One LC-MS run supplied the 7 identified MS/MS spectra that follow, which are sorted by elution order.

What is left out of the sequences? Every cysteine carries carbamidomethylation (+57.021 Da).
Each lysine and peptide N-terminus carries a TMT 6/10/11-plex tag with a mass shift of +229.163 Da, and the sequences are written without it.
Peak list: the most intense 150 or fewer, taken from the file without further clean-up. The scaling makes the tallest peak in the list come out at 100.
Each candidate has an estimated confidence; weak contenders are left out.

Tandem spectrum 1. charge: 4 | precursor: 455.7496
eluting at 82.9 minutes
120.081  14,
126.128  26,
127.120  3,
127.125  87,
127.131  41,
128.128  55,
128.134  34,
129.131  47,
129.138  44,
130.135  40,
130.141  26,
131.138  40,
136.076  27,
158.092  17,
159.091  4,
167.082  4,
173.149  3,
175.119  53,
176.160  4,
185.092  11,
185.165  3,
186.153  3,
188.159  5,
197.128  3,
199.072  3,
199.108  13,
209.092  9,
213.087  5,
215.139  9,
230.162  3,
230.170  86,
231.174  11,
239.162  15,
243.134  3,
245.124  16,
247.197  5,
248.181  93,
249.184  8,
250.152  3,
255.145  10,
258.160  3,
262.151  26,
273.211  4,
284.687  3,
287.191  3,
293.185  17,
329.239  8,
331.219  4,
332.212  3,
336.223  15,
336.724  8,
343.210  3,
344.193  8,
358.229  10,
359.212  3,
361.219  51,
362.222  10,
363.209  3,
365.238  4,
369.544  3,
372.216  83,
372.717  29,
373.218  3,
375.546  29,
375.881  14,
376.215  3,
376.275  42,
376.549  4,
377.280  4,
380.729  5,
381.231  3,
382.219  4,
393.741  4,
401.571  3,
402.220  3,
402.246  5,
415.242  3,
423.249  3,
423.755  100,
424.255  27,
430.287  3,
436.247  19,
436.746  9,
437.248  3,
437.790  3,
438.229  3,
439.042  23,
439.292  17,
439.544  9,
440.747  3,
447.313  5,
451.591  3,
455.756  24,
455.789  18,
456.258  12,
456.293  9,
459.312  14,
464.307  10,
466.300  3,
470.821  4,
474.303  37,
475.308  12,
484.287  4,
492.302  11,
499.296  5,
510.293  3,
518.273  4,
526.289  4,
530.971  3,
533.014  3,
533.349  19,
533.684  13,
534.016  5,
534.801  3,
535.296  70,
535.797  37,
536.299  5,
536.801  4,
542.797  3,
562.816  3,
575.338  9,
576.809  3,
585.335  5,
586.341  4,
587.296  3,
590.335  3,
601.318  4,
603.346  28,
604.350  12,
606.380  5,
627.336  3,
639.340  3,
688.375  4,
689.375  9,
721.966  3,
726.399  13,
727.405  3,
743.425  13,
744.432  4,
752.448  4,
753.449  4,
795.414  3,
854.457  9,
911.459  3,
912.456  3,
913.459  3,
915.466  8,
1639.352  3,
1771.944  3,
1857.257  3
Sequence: ERLDQPM(+15.99)TEIVSR selected as M+1 (prob. 85%)
Calculated mass: 1817.9508 Da
Explained intensity: 50%
Fragment matches:
* 175.119 = y1 +R
* 262.151 = y2 +S
* 361.219 = y3 +V
* 474.303 = y4 +I
* 603.346 = y5 +E
* 359.212 = b1 +E
* 258.160 = b2^2+ +R
* 743.425 = b4 +LD
* 372.216 = b4^2+
* 436.247 = b5^2+ +Q
* 158.092 = y1-NH3
* 245.124 = y2-NH3
* 343.210 = y3-H2O
* 344.193 = y3-NH3
* 456.293 = y4-H2O
* 585.335 = y5-H2O
* 726.399 = b4-NH3
* 363.209 = b4-H2O^2+
* 854.457 = b5-NH3
* 331.219 = a1
* 230.170 = cleaved tag
* 126.128 = tag reporter
* 127.120 = tag reporter
* 127.125 = tag reporter
* 127.131 = tag reporter
* 128.128 = tag reporter
* 128.134 = tag reporter
* 129.131 = tag reporter
* 129.138 = tag reporter
* 130.135 = tag reporter
* 130.141 = tag reporter
* 131.138 = tag reporter
* 231.174 = cleaved tag M+1
* 362.222 = y3 M+1
* 372.717 = b4^2+ M+1
* 373.218 = b4^2+ M+2
* 436.746 = b5^2+ M+1
* 437.248 = b5^2+ M+2
* 475.308 = y4 M+1
* 586.341 = y5-H2O M+1
* 604.350 = y5 M+1
* 727.405 = b4-NH3 M+1
* 744.432 = b4 M+1

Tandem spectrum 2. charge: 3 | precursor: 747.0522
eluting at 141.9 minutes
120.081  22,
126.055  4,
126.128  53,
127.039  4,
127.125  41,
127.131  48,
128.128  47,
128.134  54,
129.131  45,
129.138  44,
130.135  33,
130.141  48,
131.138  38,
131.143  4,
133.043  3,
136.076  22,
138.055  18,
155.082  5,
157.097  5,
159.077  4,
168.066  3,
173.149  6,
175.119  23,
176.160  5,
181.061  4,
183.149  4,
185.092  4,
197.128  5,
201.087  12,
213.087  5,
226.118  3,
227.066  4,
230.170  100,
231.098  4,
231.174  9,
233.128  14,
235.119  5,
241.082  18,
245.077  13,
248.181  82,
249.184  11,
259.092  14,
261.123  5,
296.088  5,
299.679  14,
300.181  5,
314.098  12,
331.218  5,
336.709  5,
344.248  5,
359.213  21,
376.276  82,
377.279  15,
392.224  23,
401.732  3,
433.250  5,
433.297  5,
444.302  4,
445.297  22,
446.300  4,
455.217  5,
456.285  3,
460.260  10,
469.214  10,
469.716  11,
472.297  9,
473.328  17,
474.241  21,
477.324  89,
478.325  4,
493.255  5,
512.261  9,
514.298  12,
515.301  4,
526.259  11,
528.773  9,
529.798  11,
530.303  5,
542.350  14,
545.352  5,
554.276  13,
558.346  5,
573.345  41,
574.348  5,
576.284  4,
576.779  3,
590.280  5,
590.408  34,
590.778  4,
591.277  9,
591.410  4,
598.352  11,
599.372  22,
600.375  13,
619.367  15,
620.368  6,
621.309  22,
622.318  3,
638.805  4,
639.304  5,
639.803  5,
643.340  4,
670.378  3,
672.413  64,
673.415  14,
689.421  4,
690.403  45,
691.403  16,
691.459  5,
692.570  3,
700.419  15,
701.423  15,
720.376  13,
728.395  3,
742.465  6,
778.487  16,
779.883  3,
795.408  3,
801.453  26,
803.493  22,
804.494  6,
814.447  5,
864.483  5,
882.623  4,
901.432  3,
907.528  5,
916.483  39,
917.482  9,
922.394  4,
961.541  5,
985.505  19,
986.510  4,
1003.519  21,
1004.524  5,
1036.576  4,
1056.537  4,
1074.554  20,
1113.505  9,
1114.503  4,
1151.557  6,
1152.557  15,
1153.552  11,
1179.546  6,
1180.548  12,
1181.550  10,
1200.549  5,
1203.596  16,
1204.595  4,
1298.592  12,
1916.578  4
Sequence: ETLVEDSAEEESTLTK (prob. 90%)
Calculated mass: 2238.1520 Da
Explained intensity: 53%
Fragment matches:
* 376.276 = y1 +K
* 477.324 = y2 +T
* 590.408 = y3 +L
* 691.459 = y4 +T
* 778.487 = y5 +S
* 907.528 = y6 +E
* 1036.576 = y7 +E
* 359.213 = b1 +E
* 460.260 = b2 +T
* 573.345 = b3 +L
* 672.413 = b4 +V
* 801.453 = b5 +E
* 916.483 = b6 +D
* 1003.519 = b7 +S
* 1074.554 = b8 +A
* 1203.596 = b9 +E
* 985.505 = b7-H2O
* 1056.537 = b8-H2O
* 331.218 = a1
* 545.352 = a3
* 230.170 = cleaved tag
* 126.128 = tag reporter
* 127.125 = tag reporter
* 127.131 = tag reporter
* 128.128 = tag reporter
* 128.134 = tag reporter
* 129.131 = tag reporter
* 129.138 = tag reporter
* 130.135 = tag reporter
* 130.141 = tag reporter
* 131.138 = tag reporter
* 131.143 = tag reporter
* 231.174 = cleaved tag M+1
* 377.279 = y1 M+1
* 478.325 = y2 M+1
* 574.348 = b3 M+1
* 591.410 = y3 M+1
* 673.415 = b4 M+1
* 917.482 = b6 M+1
* 986.510 = b7-H2O M+1
* 1004.524 = b7 M+1
* 1204.595 = b9 M+1

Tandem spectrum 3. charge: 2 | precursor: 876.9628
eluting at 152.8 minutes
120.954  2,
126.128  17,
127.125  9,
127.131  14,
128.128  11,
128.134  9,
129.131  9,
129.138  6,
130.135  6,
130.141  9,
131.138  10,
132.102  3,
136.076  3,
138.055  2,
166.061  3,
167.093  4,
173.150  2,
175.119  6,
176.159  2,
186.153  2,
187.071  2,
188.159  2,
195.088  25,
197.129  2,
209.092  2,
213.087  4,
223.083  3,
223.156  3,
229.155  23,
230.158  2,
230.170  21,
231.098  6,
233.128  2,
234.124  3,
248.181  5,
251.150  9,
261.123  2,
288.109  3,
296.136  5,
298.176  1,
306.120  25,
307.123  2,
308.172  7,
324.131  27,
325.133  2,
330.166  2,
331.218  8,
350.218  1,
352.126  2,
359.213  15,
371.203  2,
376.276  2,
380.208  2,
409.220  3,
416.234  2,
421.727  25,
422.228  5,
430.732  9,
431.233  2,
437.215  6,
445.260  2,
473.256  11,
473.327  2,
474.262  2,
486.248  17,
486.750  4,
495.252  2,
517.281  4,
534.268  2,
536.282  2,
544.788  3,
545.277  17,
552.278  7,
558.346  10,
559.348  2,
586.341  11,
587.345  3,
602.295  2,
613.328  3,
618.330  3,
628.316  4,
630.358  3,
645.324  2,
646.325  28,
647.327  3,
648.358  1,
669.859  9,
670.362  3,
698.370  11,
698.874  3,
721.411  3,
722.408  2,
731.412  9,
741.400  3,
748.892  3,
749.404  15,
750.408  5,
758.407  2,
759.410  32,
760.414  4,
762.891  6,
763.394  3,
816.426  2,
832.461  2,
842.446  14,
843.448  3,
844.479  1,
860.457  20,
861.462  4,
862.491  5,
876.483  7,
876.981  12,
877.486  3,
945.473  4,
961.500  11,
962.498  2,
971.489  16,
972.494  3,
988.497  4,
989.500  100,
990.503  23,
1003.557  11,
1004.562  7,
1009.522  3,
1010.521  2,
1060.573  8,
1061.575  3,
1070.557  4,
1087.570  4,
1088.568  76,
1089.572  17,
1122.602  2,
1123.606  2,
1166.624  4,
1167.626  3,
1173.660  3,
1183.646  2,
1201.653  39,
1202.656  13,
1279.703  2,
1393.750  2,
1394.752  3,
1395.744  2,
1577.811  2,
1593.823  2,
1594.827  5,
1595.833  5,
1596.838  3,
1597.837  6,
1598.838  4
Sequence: EGETITEVIHGEPI (prob. 99%)
Calculated mass: 1751.9144 Da
Explained intensity: 71%
Fragment matches:
* 132.102 = y1 +I
* 229.155 = y2 +P
* 552.278 = y5 +HGE
* 359.213 = b1 +E
* 416.234 = b2 +G
* 545.277 = b3 +E
* 646.325 = b4 +T
* 759.410 = b5 +I
* 860.457 = b6 +T
* 989.500 = b7 +E
* 1088.568 = b8 +V
* 1201.653 = b9 +I
* 669.859 = b10^2+ +H
* 698.370 = b11^2+ +G
* 762.891 = b12^2+ +E
* 534.268 = y5-H2O
* 628.316 = b4-H2O
* 741.400 = b5-H2O
* 842.446 = b6-H2O
* 971.489 = b7-H2O
* 1070.557 = b8-H2O
* 1183.646 = b9-H2O
* 331.218 = a1
* 517.281 = a3
* 618.330 = a4
* 731.412 = a5
* 832.461 = a6
* 961.500 = a7
* 1060.573 = a8
* 1173.660 = a9
* 167.093 = HG-CO internal
* 187.071 = GE internal
* 195.088 = HG internal
* 213.087 = ET-H2O internal
* 223.156 = IH-CO internal
* 231.098 = ET internal
* 251.150 = IH internal
* 306.120 = HGE-H2O internal
* 308.172 = IHG internal
* 324.131 = HGE internal
* 330.166 = TEV internal
* 350.218 = VIH internal
* 437.215 = IHGE internal
* 230.170 = cleaved tag
* 126.128 = tag reporter
* 127.125 = tag reporter
* 127.131 = tag reporter
* 128.128 = tag reporter
* 128.134 = tag reporter
* 129.131 = tag reporter
* 129.138 = tag reporter
* 130.135 = tag reporter
* 130.141 = tag reporter
* 131.138 = tag reporter
* 230.158 = y2 M+1
* 307.123 = HGE-H2O internal M+1
* 325.133 = HGE internal M+1
* 647.327 = b4 M+1
* 670.362 = b10^2+ M+1
* 698.874 = b11^2+ M+1
* 760.414 = b5 M+1
* 763.394 = b12^2+ M+1
* 843.448 = b6-H2O M+1
* 861.462 = b6 M+1
* 962.498 = a7 M+1
* 972.494 = b7-H2O M+1
* 990.503 = b7 M+1
* 1061.575 = a8 M+1
* 1089.572 = b8 M+1
* 1202.656 = b9 M+1

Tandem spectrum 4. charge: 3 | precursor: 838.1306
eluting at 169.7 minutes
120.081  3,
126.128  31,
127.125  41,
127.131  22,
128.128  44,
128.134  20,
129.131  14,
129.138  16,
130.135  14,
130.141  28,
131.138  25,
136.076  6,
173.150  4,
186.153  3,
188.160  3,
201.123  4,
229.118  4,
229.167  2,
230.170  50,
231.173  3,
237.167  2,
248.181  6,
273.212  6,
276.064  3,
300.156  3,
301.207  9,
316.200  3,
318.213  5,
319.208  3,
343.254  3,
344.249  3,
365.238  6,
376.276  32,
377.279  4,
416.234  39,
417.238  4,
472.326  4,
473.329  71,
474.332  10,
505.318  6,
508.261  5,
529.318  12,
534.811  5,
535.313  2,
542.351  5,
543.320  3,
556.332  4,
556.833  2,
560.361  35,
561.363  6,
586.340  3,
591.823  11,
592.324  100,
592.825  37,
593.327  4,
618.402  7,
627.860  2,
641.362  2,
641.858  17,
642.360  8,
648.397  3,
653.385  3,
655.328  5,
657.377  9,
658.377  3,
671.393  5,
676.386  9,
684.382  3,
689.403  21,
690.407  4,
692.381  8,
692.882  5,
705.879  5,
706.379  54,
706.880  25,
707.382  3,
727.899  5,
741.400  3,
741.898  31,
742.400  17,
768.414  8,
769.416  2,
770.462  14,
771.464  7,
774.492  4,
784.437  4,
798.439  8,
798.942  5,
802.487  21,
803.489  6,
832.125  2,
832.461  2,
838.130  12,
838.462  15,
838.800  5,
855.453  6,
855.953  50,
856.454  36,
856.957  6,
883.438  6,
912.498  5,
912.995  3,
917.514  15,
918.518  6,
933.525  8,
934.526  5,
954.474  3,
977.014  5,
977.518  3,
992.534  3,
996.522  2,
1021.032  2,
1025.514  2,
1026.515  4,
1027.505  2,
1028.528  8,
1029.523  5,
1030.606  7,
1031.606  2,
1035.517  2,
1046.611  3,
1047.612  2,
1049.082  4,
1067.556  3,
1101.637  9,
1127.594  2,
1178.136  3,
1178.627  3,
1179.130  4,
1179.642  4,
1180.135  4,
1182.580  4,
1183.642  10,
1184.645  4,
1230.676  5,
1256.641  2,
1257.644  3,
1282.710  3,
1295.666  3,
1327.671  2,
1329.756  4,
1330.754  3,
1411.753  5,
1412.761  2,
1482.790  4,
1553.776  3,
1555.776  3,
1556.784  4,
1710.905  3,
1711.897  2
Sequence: LENALYLCDLSNTGVLEK selected as M+2 (prob. 85%)
Calculated mass: 2509.3504 Da
Explained intensity: 29%
Fragment matches:
* 376.276 = y1 +K
* 505.318 = y2 +E
* 618.402 = y3 +L
* 774.492 = y5 +GV
* 343.254 = b1 +L
* 586.340 = b3 +EN
* 657.377 = b4 +A
* 770.462 = b5 +L
* 933.525 = b6 +Y
* 1046.611 = b7 +L
* 136.076 = Imm-Y
* 230.170 = cleaved tag
* 126.128 = tag reporter
* 127.125 = tag reporter
* 127.131 = tag reporter
* 128.128 = tag reporter
* 128.134 = tag reporter
* 129.131 = tag reporter
* 129.138 = tag reporter
* 130.135 = tag reporter
* 130.141 = tag reporter
* 131.138 = tag reporter
* 231.173 = cleaved tag M+1
* 377.279 = y1 M+1
* 658.377 = b4 M+1
* 771.464 = b5 M+1
* 934.526 = b6 M+1
* 1047.612 = b7 M+1

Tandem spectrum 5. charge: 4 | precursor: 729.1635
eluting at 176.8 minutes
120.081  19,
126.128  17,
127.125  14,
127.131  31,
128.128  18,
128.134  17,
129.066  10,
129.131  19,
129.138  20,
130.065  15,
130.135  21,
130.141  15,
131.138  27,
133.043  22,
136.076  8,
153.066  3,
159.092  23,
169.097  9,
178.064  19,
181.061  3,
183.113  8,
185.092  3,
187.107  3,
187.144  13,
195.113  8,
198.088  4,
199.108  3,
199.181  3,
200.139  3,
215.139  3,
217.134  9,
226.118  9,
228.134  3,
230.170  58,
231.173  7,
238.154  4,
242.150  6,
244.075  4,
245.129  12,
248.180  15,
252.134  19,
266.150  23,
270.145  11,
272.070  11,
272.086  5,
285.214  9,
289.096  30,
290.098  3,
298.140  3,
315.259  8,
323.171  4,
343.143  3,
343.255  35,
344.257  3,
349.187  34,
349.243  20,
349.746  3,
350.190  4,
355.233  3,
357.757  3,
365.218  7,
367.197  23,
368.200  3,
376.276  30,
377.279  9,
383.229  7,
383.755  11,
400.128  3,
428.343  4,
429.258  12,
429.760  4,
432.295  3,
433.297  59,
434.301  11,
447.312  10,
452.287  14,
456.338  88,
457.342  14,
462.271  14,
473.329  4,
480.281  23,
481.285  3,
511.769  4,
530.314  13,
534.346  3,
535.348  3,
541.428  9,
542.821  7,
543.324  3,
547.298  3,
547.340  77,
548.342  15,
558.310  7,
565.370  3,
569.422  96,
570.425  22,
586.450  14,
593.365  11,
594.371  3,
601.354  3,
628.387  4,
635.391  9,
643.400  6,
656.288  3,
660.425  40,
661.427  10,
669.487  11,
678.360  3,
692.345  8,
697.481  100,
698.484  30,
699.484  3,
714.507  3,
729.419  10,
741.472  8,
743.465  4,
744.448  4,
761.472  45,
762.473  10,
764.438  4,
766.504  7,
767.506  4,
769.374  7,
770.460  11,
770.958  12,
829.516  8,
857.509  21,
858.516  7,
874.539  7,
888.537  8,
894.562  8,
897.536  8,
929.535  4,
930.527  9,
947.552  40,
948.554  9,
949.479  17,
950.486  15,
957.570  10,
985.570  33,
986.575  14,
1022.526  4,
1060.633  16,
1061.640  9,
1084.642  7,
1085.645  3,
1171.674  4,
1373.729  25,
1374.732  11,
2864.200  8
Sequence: LLLQCQVSSDPPATIIWTLNGK selected as M+1 (prob. 99%)
Calculated mass: 2911.6247 Da
Explained intensity: 75%
Fragment matches:
* 376.276 = y1 +K
* 433.297 = y2 +G
* 547.340 = y3 +N
* 660.425 = y4 +L
* 761.472 = y5 +T
* 947.552 = y6 +W
* 1060.633 = y7 +I
* 770.460 = y12^2+
* 343.255 = b1 +L
* 456.338 = b2 +L
* 569.422 = b3 +L
* 697.481 = b4 +Q
* 857.509 = b5 +C
* 985.570 = b6 +Q
* 1084.642 = b7 +V
* 1171.674 = b8 +S
* 1373.729 = b10 +SD
* 530.314 = y3-NH3
* 643.400 = y4-NH3
* 743.465 = y5-H2O
* 744.448 = y5-NH3
* 929.535 = y6-H2O
* 930.527 = y6-NH3
* 315.259 = a1
* 428.343 = a2
* 541.428 = a3
* 669.487 = a4
* 829.516 = a5
* 957.570 = a6
* 169.097 = PA internal
* 187.107 = VS internal
* 187.144 = TI-CO internal
* 195.113 = PP internal
* 200.139 = QV-CO internal
* 215.139 = TI internal
* 228.134 = QV internal
* 242.150 = LQ internal
* 252.134 = PAT-H2O internal
* 266.150 = PPA internal
* 270.145 = PAT internal
* 272.086 = SSD-H2O internal
* 289.096 = QC internal
* 290.098 = SSD internal
* 355.233 = LLQ internal
* 367.197 = PPAT internal
* 383.229 = PATI internal
* 480.281 = PPATI internal
* 593.365 = PPATII internal
* 133.043 = Imm-C(cam)
* 159.092 = Imm-W
* 230.170 = cleaved tag
* 126.128 = tag reporter
* 127.125 = tag reporter
* 127.131 = tag reporter
* 128.128 = tag reporter
* 128.134 = tag reporter
* 129.131 = tag reporter
* 129.138 = tag reporter
* 130.135 = tag reporter
* 130.141 = tag reporter
* 131.138 = tag reporter
* 231.173 = cleaved tag M+1
* 344.257 = b1 M+1
* 368.200 = PPAT internal M+1
* 377.279 = y1 M+1
* 434.301 = y2 M+1
* 457.342 = b2 M+1
* 481.285 = PPATI internal M+1
* 548.342 = y3 M+1
* 570.425 = b3 M+1
* 594.371 = PPATII internal M+1
* 661.427 = y4 M+1
* 698.484 = b4 M+1
* 699.484 = b4 M+2
* 762.473 = y5 M+1
* 770.958 = y12^2+ M+1
* 858.516 = b5 M+1
* 948.554 = y6 M+1
* 986.575 = b6 M+1
* 1061.640 = y7 M+1
* 1085.645 = b7 M+1
* 1374.732 = b10 M+1

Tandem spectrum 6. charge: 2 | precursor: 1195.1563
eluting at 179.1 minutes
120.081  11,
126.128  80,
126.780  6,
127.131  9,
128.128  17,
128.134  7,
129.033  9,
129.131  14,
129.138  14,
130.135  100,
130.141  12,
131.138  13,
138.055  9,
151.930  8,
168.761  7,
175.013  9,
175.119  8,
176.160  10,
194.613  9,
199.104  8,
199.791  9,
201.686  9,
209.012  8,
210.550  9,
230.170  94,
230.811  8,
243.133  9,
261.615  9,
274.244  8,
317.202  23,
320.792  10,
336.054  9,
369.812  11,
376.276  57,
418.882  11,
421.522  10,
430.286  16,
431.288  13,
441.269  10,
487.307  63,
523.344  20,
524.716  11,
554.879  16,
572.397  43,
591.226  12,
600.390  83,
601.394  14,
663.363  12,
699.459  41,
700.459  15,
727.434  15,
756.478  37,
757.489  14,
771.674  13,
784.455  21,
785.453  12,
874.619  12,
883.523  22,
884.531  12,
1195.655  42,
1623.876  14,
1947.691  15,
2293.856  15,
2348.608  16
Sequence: SLGLVGLSFCGADVGGFFK (prob. 99%)
Calculated mass: 2388.2917 Da
Explained intensity: 68%
Fragment matches:
* 376.276 = y1 +K
* 523.344 = y2 +F
* 727.434 = y4 +GF
* 784.455 = y5 +G
* 883.523 = y6 +V
* 317.202 = b1 +S
* 430.286 = b2 +L
* 487.307 = b3 +G
* 600.390 = b4 +L
* 699.459 = b5 +V
* 756.478 = b6 +G
* 572.397 = a4
* 120.081 = Imm-F
* 230.170 = cleaved tag
* 126.128 = tag reporter
* 127.131 = tag reporter
* 128.128 = tag reporter
* 128.134 = tag reporter
* 129.131 = tag reporter
* 129.138 = tag reporter
* 130.135 = tag reporter
* 130.141 = tag reporter
* 131.138 = tag reporter
* 601.394 = b4 M+1
* 700.459 = b5 M+1
* 785.453 = y5 M+1
* 884.531 = y6 M+1

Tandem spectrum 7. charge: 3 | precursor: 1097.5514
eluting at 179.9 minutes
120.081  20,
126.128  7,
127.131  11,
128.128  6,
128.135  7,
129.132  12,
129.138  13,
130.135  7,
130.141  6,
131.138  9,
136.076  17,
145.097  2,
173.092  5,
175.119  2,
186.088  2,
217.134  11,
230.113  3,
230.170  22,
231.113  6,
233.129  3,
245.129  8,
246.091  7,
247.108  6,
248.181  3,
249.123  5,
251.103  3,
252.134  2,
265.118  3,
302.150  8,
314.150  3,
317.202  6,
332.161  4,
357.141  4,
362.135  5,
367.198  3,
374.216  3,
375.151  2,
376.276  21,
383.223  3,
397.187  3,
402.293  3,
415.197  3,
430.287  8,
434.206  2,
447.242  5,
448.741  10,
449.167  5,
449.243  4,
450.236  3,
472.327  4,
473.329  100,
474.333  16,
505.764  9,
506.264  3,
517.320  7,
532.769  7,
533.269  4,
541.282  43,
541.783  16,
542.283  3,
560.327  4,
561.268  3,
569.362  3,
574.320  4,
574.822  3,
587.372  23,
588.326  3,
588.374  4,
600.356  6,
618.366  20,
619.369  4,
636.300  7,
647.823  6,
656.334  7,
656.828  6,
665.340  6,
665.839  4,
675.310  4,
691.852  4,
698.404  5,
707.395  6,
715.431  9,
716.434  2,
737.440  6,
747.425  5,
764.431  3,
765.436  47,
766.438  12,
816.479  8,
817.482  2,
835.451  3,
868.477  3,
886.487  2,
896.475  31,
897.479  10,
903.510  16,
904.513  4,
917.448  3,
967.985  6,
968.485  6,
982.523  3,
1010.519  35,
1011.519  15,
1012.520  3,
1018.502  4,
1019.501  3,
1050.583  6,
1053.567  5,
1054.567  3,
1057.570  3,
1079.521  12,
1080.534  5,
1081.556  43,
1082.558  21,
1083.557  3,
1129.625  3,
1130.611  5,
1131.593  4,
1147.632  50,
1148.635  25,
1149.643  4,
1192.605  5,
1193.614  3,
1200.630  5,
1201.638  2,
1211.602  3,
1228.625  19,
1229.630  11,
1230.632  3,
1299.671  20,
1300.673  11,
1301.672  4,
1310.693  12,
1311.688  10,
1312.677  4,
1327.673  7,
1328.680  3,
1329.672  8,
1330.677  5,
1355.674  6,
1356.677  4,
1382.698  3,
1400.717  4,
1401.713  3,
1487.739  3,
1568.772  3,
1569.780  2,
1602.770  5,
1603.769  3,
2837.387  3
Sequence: SLSTFMNAFTASDYTLYPFSTQNPK selected as M+1 (prob. 99%)
Calculated mass: 3288.6419 Da
Explained intensity: 74%
Fragment matches:
* 376.276 = y1 +K
* 473.329 = y2 +P
* 587.372 = y3 +N
* 715.431 = y4 +Q
* 816.479 = y5 +T
* 903.510 = y6 +S
* 1050.583 = y7 +F
* 1147.632 = y8 +P
* 574.320 = y8^2+
* 1310.693 = y9 +Y
* 317.202 = b1 +S
* 430.287 = b2 +L
* 517.320 = b3 +S
* 618.366 = b4 +T
* 765.436 = b5 +F
* 896.475 = b6 +M
* 1010.519 = b7 +N
* 1081.556 = b8 +A
* 1228.625 = b9 +F
* 1329.672 = b10 +T
* 1400.717 = b11 +A
* 1487.739 = b12 +S
* 1602.770 = b13 +D
* 569.362 = y3-H2O
* 698.404 = y4-NH3
* 886.487 = y6-NH3
* 1129.625 = y8-H2O
* 1130.611 = y8-NH3
* 835.451 = y12-H2O^2+
* 600.356 = b4-H2O
* 747.425 = b5-H2O
* 1211.602 = b9-NH3
* 1382.698 = b11-H2O
* 402.293 = a2
* 737.440 = a5
* 868.477 = a6
* 982.523 = a7
* 1053.567 = a8
* 1200.630 = a9
* 1301.672 = a10
* 145.097 = TA-CO internal
* 173.092 = TA internal
* 186.088 = NA internal
* 217.134 = PF-CO internal
* 230.113 = TQ internal
* 231.113 = TF-H2O internal
* 245.129 = PF internal
* 246.091 = MN internal
* 247.108 = YT-H2O internal
* 249.123 = TF internal
* 265.118 = YT internal
* 314.150 = PFS-H2O internal
* 332.161 = PFS internal
* 375.151 = TASD internal
* 434.206 = NAFT internal
* 449.243 = LSTF internal
* 561.268 = PFSTQ internal
* 675.310 = PFSTQN internal
* 120.081 = Imm-F
* 136.076 = Imm-Y
* 230.170 = cleaved tag
* 126.128 = tag reporter
* 127.131 = tag reporter
* 128.128 = tag reporter
* 128.135 = tag reporter
* 129.132 = tag reporter
* 129.138 = tag reporter
* 130.135 = tag reporter
* 130.141 = tag reporter
* 131.138 = tag reporter
* 474.333 = y2 M+1
* 574.822 = y8^2+ M+1
* 588.374 = y3 M+1
* 619.369 = b4 M+1
* 716.434 = y4 M+1
* 766.438 = b5 M+1
* 817.482 = y5 M+1
* 897.479 = b6 M+1
* 904.513 = y6 M+1
* 1011.519 = b7 M+1
* 1012.520 = b7 M+2
* 1054.567 = a8 M+1
* 1082.558 = b8 M+1
* 1083.557 = b8 M+2
* 1148.635 = y8 M+1
* 1149.643 = y8 M+2
* 1201.638 = a9 M+1
* 1229.630 = b9 M+1
* 1230.632 = b9 M+2
* 1311.688 = y9 M+1
* 1330.677 = b10 M+1
* 1401.713 = b11 M+1
* 1603.769 = b13 M+1

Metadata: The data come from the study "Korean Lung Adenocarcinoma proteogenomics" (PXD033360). This one is from Homo sapiens. Sample details: material: lung tissue; clinical group: never-smoker lung adenocarcinoma without EGFR or ALK alteration; extract: tryptic peptides, high-pH reversed-phase fraction, global proteome; fraction: 2. The peptides come from proteins digested with trypsin. Mass spectrometer Q Exactive, fragmentation HCD.